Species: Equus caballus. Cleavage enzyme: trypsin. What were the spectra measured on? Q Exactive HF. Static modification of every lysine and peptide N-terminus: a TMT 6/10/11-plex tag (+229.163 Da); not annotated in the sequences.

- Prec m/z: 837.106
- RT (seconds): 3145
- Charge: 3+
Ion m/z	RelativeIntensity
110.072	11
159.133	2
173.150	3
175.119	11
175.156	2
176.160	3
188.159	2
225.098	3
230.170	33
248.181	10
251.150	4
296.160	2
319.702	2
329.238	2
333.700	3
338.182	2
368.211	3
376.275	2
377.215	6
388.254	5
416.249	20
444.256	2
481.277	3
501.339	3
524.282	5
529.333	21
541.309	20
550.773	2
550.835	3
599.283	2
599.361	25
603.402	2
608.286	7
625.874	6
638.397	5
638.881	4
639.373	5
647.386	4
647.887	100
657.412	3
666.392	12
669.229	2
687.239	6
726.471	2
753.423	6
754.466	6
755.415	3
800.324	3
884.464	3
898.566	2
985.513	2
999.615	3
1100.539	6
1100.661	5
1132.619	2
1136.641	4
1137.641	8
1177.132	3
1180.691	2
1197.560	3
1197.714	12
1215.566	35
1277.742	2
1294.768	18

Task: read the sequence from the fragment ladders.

Taking the precursor at m/z 837.106 with its charge of 3+, we get a neutral mass of 2508.296 Da.

y series | from C-terminus | start H2O + H+ (19.018):
y1 175.119: +156.101 = R
y ion 444.256: +269.137 = a gap (residues unknown)
y ion 541.309: +97.053 = P
y ion 898.566: +357.257 = K(+229.16)
y ion 999.615: +101.049 = T
y ion 1100.661: +101.046 = T
y ion 1197.714: +97.053 = P
y ion 1294.768: +97.054 = P
From the final y ion to the whole peptide (MH+): 1214.54 = a gap (residues unknown)

From a start of one proton (1.007), the b ions read from the N-terminal end:
b1 416.249: +415.242 = W with the terminal +229.16
b2 529.333: +113.084 = L/I
b3 666.392: +137.059 = H
b4 753.423: +87.031 = S
b5 884.464: +131.041 = M
b6 985.513: +101.049 = T
b7 1100.539: +115.026 = D
b8 1215.566: +115.027 = D

Together the steps give WLHSMTDDPPTTKP[269.137]R, with each open stretch written as its mass. Each L may be isoleucine.

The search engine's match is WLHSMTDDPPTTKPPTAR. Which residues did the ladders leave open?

269.137 Da is PTA, whose residues add up to 269.138.
Total: 2508.320 Da calculated, 2508.296 Da from the precursor.

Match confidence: 99%
Peak identities: 110.072 -> imm H, 175.119 -> y1, 225.098 -> internal HS, 230.170 -> whole tag, 251.150 -> internal LH, 296.160 -> internal PPT, 333.700 -> b3++, 338.182 -> internal LHS, 368.211 -> b4-H2O++, 377.215 -> b4++, 388.254 -> a1, 416.249 -> b1, 444.256 -> y4, 501.339 -> a2, 524.282 -> y5-NH3, 529.333 -> b2, 541.309 -> y5, 550.773 -> b7++, 550.835 -> y8++, 599.283 -> b8-H2O++, 599.361 -> y9++, 608.286 -> b8++, 638.397 -> a3, 638.881 -> y10-H2O++, 639.373 -> y10-NH3++, 647.887 -> y10++, 657.412 -> internal PTTK, 666.392 -> b3, 753.423 -> b4, 754.466 -> internal PPTTK, 884.464 -> b5, 898.566 -> y6, 985.513 -> b6, 999.615 -> y7, 1100.539 -> b7, 1100.661 -> y8, 1180.691 -> y9-NH3, 1197.560 -> b8-H2O, 1197.714 -> y9, 1215.566 -> b8, 1277.742 -> y10-NH3, 1294.768 -> y10